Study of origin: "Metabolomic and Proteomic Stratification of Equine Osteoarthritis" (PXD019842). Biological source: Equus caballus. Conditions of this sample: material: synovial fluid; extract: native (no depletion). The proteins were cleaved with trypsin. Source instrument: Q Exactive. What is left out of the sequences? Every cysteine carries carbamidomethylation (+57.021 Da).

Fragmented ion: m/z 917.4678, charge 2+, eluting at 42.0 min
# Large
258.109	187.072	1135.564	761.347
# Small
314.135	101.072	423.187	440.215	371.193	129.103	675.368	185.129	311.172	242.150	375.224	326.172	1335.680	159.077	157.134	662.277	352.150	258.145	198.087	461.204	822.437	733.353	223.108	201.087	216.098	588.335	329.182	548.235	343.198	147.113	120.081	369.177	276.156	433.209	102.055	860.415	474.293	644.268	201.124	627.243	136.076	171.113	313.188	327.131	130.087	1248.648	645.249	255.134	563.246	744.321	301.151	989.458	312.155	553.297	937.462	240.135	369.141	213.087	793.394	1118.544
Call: GEALQSLPTDFSNVVEK, 99%
Molecular formula: C80H128N20O29
From protein: Afamin (AFM, F7B3I5)
Location: 563-579
Measured neutral mass: 1832.921 Da
Peptide ends: one end was not made by the enzyme
Assigned peaks:
mz,ion
147.11,y1
276.16,y2
375.22,y3
474.29,y4
588.34,y5
675.37,y6
822.44,y7
937.46,y8
1135.56,y10
1248.65,y11
1335.68,y12
187.07,b2
258.11,b3
371.19,b4
129.10,y1-H2O
130.09,y1-NH3
258.15,y2-H2O
1118.54,y10-NH3
159.08,a2
343.20,a4
157.13,int AL-CO
185.13,int AL
198.09,int QS-H2O
201.09,int EA
201.12,int SL
216.10,int QS
242.15,int LQ
301.15,int SNV
311.17,int LQS-H2O
313.19,int ALQ
314.14,int PTD
329.18,int LQS
461.20,int PTDF
548.24,int PTDFS
662.28,int PTDFSN
101.07,Q immonium
102.06,E immonium
120.08,F immonium